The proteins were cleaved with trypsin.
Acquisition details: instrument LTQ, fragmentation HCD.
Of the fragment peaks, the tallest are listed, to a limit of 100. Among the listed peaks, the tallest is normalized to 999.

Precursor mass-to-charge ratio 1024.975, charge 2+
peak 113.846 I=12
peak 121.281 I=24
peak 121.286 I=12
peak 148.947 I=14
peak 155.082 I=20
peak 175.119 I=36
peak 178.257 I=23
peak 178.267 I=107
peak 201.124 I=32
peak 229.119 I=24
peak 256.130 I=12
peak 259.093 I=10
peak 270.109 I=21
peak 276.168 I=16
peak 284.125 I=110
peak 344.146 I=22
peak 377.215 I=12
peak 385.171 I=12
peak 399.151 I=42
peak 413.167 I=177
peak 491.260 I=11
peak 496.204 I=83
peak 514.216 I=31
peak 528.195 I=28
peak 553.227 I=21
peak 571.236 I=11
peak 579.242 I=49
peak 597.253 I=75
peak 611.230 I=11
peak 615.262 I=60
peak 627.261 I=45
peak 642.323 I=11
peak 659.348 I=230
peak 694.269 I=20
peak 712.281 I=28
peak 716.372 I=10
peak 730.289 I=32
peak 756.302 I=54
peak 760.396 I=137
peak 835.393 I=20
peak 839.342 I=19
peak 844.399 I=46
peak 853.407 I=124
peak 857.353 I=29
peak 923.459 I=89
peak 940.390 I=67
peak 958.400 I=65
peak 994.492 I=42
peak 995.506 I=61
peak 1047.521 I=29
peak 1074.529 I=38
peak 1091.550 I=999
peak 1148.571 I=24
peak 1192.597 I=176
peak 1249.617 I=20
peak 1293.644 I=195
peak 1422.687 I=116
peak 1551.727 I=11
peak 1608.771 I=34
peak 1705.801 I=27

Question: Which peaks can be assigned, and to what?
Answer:
m/z 175.119: y1
m/z 276.168: y2
m/z 377.215: y3
m/z 491.260: y4
m/z 659.348: y6
m/z 760.396: y7
m/z 923.459: y8
m/z 994.492: y9
m/z 1091.550: y10
m/z 1192.597: y11
m/z 1293.644: y12
m/z 1422.687: y13
m/z 1551.727: y14
m/z 1705.801: y16
m/z 853.407: y16²⁺
m/z 229.119: b2
m/z 344.146: b3
m/z 627.261: b6
m/z 756.302: b7
m/z 857.353: b8
m/z 958.400: b9
m/z 642.323: y6-NH3
m/z 1074.529: y10-NH3
m/z 844.399: y16-H2O²⁺
m/z 839.342: b8-H2O
m/z 940.390: b9-H2O
m/z 201.124: a2
m/z 155.082: internal-PG
m/z 259.093: internal-EE
m/z 270.109: internal-DPG
m/z 284.125: internal-PGE
m/z 399.151: internal-DPGE
m/z 413.167: internal-PGEE
m/z 514.216: internal-PGEET
m/z 615.262: internal-PGEETT

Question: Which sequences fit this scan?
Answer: DLDPGEETTPAYTPANTTR 99%

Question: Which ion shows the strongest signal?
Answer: The ion observed at m/z 1091.550 is y10. It represents the last 10 residues (PAYTPANTTR), charge 1+.

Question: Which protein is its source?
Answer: Probable glutamine synthetase protein (RHE_CH01315, Q2KAL6), residues 369 to 387.